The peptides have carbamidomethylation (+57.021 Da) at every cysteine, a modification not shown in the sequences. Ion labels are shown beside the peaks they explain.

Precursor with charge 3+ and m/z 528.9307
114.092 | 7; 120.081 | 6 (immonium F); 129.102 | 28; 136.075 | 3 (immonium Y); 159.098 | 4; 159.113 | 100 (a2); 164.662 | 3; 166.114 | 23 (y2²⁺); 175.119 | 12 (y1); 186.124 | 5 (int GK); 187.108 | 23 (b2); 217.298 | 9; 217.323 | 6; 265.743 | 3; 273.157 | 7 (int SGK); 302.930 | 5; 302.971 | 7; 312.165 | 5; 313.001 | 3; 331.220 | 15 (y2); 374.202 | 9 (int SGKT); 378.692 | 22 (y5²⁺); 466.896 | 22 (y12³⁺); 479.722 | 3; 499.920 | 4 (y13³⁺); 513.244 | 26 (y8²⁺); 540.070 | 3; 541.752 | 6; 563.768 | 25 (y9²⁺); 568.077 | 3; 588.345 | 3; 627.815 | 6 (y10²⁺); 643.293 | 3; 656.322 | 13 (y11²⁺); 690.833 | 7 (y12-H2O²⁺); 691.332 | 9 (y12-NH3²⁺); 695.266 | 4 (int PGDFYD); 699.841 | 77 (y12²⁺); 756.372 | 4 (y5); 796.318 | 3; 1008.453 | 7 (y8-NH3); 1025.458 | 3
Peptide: SVSGKTPGDFYDRR
Assignment confidence: 0.99
Formula: C68H105N21O23
Monoisotopic mass: 1583.7692 Da
Matched intensity: 80%
Bond coverage: 9 of 13
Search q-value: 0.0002
Protein: Girdin (CCDC88A, Q3V6T2)
Position in protein: 1734-1747
Species: Homo sapiens
Precursor neutral mass: 1583.770 Da
Residues whose order the peaks leave open: P7-D9, F10-D12

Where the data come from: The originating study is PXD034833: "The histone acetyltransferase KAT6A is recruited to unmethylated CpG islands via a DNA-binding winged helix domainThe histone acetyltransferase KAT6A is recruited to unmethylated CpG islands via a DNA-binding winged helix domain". The biological source of the sample is Homo sapiens. Sample conditions: strain: HEK293; material: cells; extract: FLAG immunoprecipitation. Enzymatic digestion was performed using trypsin. For these measurements the instrument was Q Exactive HF and fragmentation was done by HCD.